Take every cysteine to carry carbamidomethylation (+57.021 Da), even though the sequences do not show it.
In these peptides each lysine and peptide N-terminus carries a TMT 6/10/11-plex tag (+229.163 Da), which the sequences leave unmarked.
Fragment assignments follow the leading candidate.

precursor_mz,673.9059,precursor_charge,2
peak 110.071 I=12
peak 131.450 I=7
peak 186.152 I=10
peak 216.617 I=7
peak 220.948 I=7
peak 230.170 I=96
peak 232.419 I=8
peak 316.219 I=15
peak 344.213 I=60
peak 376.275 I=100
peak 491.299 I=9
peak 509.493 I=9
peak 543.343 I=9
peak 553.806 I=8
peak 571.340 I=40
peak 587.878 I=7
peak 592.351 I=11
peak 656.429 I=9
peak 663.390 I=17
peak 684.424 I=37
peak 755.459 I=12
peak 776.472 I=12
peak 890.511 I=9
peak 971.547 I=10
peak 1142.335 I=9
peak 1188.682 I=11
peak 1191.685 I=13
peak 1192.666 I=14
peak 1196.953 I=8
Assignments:
m/z 376.28: y1 +K
m/z 491.30: y2 +D
m/z 592.35: y3 +T
m/z 663.39: y4 +A
m/z 776.47: y5 +L
m/z 890.51: y6 +N
m/z 344.21: b1 +N
m/z 571.34: b3 +LN
m/z 684.42: b4 +L
m/z 755.46: b5 +A
m/z 316.22: a1
m/z 543.34: a3
m/z 656.43: a4
m/z 230.17: tag ion
Rank 1: NLNLATDK (confidence 99%)
Molecular formula: C53[13C]8H105N13[15N]2O18
Calculated mass: 1345.7971 Da
Backbone bonds with an ion: 7 of 7
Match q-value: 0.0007
Measured neutral mass: 1345.797 Da
Residues whose order the peaks leave open: none

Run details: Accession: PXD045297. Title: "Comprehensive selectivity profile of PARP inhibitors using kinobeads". Biological source: Homo sapiens. The sample: material: lysate mix of HEK293, K-562, HepG2 cells and placenta; method: kinobeads pull-down, TMT labelled. Digestion of the proteins employed trypsin.